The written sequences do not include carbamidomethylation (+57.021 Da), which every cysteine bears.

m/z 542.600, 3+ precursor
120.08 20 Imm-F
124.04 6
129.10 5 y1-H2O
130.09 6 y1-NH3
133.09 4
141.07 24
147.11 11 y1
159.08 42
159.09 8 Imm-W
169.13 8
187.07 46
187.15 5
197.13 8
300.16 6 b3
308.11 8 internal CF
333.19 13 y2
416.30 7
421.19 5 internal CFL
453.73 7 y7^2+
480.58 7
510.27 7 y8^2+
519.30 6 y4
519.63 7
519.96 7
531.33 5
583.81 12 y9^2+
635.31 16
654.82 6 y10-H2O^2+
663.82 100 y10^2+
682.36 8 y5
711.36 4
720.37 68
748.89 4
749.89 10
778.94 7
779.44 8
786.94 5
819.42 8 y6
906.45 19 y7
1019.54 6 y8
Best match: EIGCFLSHYSVWK
Posterior probability: 0.90
Runners-up: EGICFLSHYSVWK [0.10]
These differ by one swap of neighbours.
Modifications: only the fixed ones
Calculated monoisotopic mass: 1624.7708 Da
Explained intensity: 47%
Bonds covered: 9 of 12
From protein: Procollagen galactosyltransferase 2 (COLGALT2, Q8IYK4)
Species: Homo sapiens
Residues the ladder does not order: E1-G3, S10-V11

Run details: Sample source (organism): Homo sapiens. Fragmentation mode: HCD.